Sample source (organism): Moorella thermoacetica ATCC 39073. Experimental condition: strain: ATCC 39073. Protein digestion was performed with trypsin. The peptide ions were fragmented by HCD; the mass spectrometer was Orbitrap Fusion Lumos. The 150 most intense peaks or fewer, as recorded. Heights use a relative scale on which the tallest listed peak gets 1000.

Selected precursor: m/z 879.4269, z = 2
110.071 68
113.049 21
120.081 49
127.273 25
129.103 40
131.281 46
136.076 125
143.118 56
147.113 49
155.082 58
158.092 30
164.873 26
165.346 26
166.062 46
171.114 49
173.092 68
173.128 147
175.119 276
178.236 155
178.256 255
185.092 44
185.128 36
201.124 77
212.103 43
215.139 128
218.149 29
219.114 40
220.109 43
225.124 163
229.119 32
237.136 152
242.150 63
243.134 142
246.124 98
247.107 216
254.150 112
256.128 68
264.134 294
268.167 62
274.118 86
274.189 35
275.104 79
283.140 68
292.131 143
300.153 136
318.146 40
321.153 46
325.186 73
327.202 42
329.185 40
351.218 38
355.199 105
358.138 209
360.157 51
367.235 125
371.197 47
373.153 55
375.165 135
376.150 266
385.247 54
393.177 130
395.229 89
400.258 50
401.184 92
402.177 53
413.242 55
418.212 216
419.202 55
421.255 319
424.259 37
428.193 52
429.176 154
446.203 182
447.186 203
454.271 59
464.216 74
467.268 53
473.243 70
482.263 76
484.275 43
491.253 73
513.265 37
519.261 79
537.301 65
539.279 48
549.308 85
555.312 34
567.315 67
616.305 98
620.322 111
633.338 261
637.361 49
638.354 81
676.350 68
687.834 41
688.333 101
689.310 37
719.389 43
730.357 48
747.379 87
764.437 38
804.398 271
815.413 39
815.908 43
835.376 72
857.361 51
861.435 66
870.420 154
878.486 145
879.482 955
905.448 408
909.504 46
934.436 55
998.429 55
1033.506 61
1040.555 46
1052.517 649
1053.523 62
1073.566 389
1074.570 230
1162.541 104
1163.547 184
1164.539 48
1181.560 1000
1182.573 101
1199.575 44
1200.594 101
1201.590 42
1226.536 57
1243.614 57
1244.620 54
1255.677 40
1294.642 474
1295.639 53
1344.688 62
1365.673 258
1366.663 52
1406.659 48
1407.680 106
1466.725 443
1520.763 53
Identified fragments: Imm-F at 120.081, Imm-Y at 136.076, int TA-H2O at 155.082, y1-NH3 at 158.092, int TA at 173.092, y1 at 175.119, int AI at 185.128, int NP at 212.103, int IE-CO at 215.139, int IE-H2O at 225.124, int IE at 243.134, a2 at 264.134, b2-H2O at 274.118, y2 at 274.189, b2-NH3 at 275.104, b2 at 292.131, int PDF at 360.157, b3-H2O at 375.165, b3-NH3 at 376.150, b3 at 393.177, y3 at 421.255, b4-H2O at 446.203, b4-NH3 at 447.186, b4 at 464.216, int IEFT at 491.253, y4-NH3 at 519.261, y5-NH3 at 616.305, y5 at 633.338, b6-H2O at 688.333, b6-NH3 at 689.310, y6-NH3 at 730.357, y6 at 747.379, y7 at 804.398, precursor-H2O++ at 870.420, y8 at 905.448, y9 at 1052.517, y9 iso1 at 1053.523, y10-H2O at 1163.547, y10 at 1181.560, y10 iso1 at 1182.573, y11 at 1294.642, y11 iso1 at 1295.639, y12 at 1365.673, y13 at 1466.725
Assignment: QYTAIEFTGNPDFVR
Confidence: 0.99
Next best: nothing close
PTMs: none | Calculated monoisotopic mass: 1756.8420 Da | Share of listed intensity explained: 49% | Measured neutral mass: 1756.839 Da